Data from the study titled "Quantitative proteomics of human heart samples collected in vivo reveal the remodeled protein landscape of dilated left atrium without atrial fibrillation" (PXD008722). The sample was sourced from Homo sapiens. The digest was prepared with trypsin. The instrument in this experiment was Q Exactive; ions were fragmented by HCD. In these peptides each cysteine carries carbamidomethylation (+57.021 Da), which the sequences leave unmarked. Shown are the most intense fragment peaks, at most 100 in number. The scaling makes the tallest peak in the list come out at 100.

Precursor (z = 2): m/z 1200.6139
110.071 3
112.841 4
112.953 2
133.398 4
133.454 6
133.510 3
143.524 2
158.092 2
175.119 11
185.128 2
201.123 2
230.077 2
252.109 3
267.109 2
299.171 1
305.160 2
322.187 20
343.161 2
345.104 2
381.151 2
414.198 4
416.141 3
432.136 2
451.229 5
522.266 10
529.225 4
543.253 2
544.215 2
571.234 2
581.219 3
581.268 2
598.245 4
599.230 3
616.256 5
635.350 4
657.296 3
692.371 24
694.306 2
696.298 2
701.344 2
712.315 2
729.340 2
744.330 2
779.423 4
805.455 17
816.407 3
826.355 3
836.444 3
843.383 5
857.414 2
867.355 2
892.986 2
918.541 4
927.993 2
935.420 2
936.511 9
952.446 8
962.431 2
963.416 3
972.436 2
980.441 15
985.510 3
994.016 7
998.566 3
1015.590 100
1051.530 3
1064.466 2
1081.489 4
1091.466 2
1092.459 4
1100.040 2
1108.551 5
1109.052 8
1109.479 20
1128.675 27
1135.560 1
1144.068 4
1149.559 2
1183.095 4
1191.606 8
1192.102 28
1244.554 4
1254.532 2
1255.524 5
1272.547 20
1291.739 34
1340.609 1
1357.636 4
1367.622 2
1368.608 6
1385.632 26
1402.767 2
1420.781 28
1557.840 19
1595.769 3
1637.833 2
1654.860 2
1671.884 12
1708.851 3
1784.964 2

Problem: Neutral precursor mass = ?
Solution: Neutral mass = 2 × (m/z − 1.00728) = 2399.213 Da.

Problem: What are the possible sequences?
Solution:
1. IANDN[Deamidated]SLNHEYLPILGLAEFR (confident)

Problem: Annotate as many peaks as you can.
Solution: 175.119 = y1; 322.187 = y2; 451.229 = y3; 522.266 = y4; 635.350 = y5; 692.371 = y6; 805.455 = y7; 918.541 = y8; 1015.590 = y9; 1128.675 = y10; 1291.739 = y11; 1420.781 = y12; 1557.840 = y13; 779.423 = y13^2+; 1671.884 = y14; 836.444 = y14^2+; 1784.964 = y15; 892.986 = y15^2+; 936.511 = y16^2+; 994.016 = y17^2+; 1051.530 = y18^2+; 1108.551 = y19^2+; 1144.068 = y20^2+; 185.128 = b2; 299.171 = b3; 414.198 = b4; 529.225 = b5; 616.256 = b6; 729.340 = b7; 843.383 = b8; 980.441 = b9; 1109.479 = b10; 1272.547 = b11; 1385.632 = b12; 1595.769 = b14; 1708.851 = b15; 158.092 = y1-NH3; 305.160 = y2-NH3; 998.566 = y9-NH3; 1402.767 = y12-H2O; 1654.860 = y14-NH3; 927.993 = y16-NH3^2+; 985.510 = y17-NH3^2+; 1100.040 = y19-NH3^2+; 1135.560 = y20-NH3^2+; 598.245 = b6-H2O; 599.230 = b6-NH3; 712.315 = b7-NH3; 826.355 = b8-NH3; 962.431 = b9-H2O; 963.416 = b9-NH3; 1091.466 = b10-H2O; 1092.459 = b10-NH3; 1254.532 = b11-H2O; 1255.524 = b11-NH3; 1367.622 = b12-H2O; 1368.608 = b12-NH3; 701.344 = a7; 952.446 = a9; 1081.489 = a10; 1244.554 = a11; 1357.636 = a12; 1191.606 = prec-H2O^2+; 1192.102 = prec-NH3^2+; 201.123 = internal-SL; 230.077 = internal-ND; 252.109 = internal-NH; 267.109 = internal-HE; 345.104 = internal-NDN[Deamidated]; 381.151 = internal-NHE; 416.141 = internal-ANDN[Deamidated]; 432.136 = internal-NDN[Deamidated]S; 543.253 = internal-HEYL; 544.215 = internal-NHEY; 110.071 = Imm-H; 1109.052 = y19^2+ iso1

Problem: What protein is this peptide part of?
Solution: Aspartate aminotransferase, cytoplasmic (GOT1, P17174), residues 61 to 81.

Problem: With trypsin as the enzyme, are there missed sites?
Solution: None.

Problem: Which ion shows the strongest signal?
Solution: The peak at m/z 1015.590 is the ion y9, which here means the last 9 residues (PILGLAEFR), charge 1+.